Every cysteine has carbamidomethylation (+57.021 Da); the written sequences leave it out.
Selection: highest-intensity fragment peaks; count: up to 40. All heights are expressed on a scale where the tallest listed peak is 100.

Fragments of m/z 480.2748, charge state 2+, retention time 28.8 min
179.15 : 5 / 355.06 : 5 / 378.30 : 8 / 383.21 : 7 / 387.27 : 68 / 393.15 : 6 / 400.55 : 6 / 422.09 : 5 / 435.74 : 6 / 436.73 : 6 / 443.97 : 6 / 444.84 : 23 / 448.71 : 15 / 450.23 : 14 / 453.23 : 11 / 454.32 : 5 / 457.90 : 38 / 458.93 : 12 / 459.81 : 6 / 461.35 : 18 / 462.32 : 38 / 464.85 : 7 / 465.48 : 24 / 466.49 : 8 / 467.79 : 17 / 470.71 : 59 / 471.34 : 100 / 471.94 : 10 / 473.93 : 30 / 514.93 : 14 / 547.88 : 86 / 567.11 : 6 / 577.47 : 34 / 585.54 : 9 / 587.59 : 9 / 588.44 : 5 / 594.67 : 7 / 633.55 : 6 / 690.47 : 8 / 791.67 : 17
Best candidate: APTLTTVTR (0.95)
Modified residues: none | Molecular formula: C41H74N12O14 | Mass error: -10.1 ppm | Intensity explained: 26% | Cleavages seen: 5 of 8 | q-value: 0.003 | From protein: Methylenetetrahydrofolate reductase (metF, Q1ME09) | Neutral mass: 958.535 Da
Ions assigned: 471.34 precursor-H2O^2; 577.47 y(5); 444.84 y(8)^2; 791.67 y(7); 585.54 b(6); 690.47 y(6); 383.21 b(4)

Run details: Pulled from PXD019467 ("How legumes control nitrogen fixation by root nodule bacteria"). Sample from Rhizobium johnstonii 3841. Sample details: strain: 3841; material: bacterial cells (nodule bacteroids mixed with free-living cells); mix: unlabelled pea nodule bacteroids vs 15N-labelled free-living cells (AMS with succinate). Proteolytic enzyme: trypsin. Data were collected with CID fragmentation on LTQ Orbitrap. Fragments were measured at unit resolution, so match them within 0.5 m/z.